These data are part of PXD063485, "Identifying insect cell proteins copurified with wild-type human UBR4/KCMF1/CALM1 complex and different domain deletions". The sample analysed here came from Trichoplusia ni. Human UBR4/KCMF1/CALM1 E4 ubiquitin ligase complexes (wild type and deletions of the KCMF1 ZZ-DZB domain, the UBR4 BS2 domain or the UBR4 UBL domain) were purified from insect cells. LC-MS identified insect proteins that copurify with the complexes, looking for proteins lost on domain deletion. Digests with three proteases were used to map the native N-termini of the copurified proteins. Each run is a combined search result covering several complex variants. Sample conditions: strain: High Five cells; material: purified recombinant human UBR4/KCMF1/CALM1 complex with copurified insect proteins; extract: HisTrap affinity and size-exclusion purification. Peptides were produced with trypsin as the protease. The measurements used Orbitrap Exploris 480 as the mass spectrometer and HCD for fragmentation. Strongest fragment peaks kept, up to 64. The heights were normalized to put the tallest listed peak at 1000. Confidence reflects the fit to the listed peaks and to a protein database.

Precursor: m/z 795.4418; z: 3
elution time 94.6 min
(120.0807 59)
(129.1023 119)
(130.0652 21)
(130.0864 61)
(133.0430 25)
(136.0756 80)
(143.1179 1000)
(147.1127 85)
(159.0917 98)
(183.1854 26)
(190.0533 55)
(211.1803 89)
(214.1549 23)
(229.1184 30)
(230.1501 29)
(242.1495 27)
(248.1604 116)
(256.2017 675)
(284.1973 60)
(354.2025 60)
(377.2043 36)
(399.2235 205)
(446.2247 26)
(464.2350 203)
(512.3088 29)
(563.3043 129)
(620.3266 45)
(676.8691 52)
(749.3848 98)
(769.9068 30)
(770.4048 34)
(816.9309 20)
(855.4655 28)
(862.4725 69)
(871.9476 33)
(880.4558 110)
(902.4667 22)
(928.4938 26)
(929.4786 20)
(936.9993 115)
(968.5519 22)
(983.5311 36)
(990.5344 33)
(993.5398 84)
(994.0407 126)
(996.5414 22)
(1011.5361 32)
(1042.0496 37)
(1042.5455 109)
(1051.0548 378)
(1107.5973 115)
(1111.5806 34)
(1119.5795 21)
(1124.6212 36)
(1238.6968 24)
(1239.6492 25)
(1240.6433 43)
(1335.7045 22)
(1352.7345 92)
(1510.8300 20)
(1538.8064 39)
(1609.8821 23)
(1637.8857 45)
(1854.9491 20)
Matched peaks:
| m/z | ion |
|---|---|
| 143.1179 | a1 |
| 256.2017 | a2 |
| 1051.0548 | y17++ |
| 399.2235 | b3 |
| 464.2350 | y4 |
| 563.3043 | y5 |
| 994.0407 | y16++ 13C |
| 129.1023 | y1-H2O |
| 248.1604 | y2 |
| 936.9993 | y15++ |
| 1107.5973 | y18++ |
| 880.4558 | y14++ |
| 1042.5455 | y17-NH3++ |
| 159.0917 | Imm-W |
| 749.3848 | y6 |
| 147.1127 | y1 |
| 993.5398 | y16++ |
| 862.4725 | y7 |
| 130.0864 | y1-NH3 |
| 284.1973 | b2 |
| 1042.0496 | y17-H2O++ |
| 377.2043 | y3 |
| 990.5344 | y8 |
| 871.9476 | y14-NH3++ |
| 229.1184 | internal-ID |
| 230.1501 | y2-H2O |
| 512.3088 | b4 |
| 242.1495 | internal-IQ |
| 446.2247 | y4-H2O |
| 928.4938 | y15-NH3++ |
| 214.1549 | internal-IQ-CO |
Peptide candidates: {"(cam)-LIDLIQRTQQQQLWVSETK": 0.85}
Elemental formula: C105H174N30O33; Calculated mass: 2383.2860 Da; Intensity explained: 78%; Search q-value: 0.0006; Source protein: Tight junction protein ZO-1-like isoform X1 (LOC113499368, A0A7E5W4N3)